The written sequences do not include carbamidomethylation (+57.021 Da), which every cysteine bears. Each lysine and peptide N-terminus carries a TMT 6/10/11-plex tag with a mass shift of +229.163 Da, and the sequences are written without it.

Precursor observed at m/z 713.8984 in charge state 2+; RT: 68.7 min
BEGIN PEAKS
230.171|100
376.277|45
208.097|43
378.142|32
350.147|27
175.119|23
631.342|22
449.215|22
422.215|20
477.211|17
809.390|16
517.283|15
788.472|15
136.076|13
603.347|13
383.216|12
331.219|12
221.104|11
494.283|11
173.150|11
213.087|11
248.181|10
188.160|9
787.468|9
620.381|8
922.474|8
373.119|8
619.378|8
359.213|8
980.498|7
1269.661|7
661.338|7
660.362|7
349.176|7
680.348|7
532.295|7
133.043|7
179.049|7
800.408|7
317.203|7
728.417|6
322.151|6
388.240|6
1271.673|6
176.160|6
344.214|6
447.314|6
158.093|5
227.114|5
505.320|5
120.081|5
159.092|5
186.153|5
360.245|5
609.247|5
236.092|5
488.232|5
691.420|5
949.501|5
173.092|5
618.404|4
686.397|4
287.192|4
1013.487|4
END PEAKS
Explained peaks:
376.28 → y1
505.32 → y2
618.40 → y3
317.20 → b1
388.24 → b2
517.28 → b3
680.35 → b4
809.39 → b5
922.47 → b6
360.25 → a2
136.08 → Y immonium
230.17 → tag ion
Sequence: SAEYELEK
Conf.: 0.99
PTMs: only the fixed ones; Elemental formula: C58[13C]8H105N11[15N]2O21; Precursor error: +4.6 ppm; Matched intensity: 30%; Observed mass: 1425.782 Da

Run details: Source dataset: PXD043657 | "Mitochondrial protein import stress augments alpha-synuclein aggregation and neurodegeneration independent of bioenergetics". The sample was obtained from Mus musculus. The sample: material: spinal cord, Triton X-100 insoluble fraction; extract: 0.5% Triton X-100 insoluble fraction. Digestion was done with trypsin. The data come from Orbitrap Fusion Lumos.